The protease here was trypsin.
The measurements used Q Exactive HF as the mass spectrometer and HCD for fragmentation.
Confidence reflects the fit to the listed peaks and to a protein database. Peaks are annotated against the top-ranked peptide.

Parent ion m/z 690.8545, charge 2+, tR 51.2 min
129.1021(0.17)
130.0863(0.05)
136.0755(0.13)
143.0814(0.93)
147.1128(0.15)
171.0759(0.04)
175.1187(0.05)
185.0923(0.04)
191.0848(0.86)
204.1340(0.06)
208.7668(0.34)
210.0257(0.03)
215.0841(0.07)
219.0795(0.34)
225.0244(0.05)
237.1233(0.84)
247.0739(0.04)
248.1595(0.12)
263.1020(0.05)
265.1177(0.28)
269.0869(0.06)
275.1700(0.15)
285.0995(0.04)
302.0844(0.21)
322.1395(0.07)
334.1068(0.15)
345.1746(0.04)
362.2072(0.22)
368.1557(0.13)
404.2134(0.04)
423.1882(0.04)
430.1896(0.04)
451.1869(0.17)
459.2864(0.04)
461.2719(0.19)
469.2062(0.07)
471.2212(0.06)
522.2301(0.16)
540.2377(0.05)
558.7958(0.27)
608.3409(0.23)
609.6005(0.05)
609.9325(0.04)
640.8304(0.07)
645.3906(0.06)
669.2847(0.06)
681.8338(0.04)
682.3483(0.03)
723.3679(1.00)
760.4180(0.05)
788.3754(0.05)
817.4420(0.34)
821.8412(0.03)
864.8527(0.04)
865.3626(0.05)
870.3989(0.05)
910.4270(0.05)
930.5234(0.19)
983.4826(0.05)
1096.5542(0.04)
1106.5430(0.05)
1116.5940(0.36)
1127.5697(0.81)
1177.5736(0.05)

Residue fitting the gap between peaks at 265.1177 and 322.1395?
The two peaks differ by 57.0218; this matches glycine (G), residue mass 57.0215.

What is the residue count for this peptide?
Its length is 13 residues.

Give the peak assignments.
y1 = 147.11, y2 = 204.13, y3 = 275.17, y4 = 404.21, y6 = 645.39, y7 = 760.42, y8 = 817.44, y9 = 930.52, y11 = 1116.59, y11²⁺ = 558.80, b2 = 265.12, b3 = 322.14, b4 = 451.19, b10 = 1106.54, b11 = 1177.57, y1-H2O = 129.10, y1-NH3 = 130.09, a2 = 237.12, a4 = 423.19, immonium Y = 136.08

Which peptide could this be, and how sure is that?
TYGELGDKLEAGK 0.99

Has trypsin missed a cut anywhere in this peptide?
Missed after K8; count 1.

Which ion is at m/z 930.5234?
m/z 930.5234: y9, the last 9 residues (LGDKLEAGK), charge 1+.

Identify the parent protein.
Beta-ketoacyl-[acyl-carrier-protein] synthase III (fabH, A0A3Q8CX95, Liquorilactobacillus hordei), residues 182 to 194.

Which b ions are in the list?
b2, b3, b4, b10 and b11.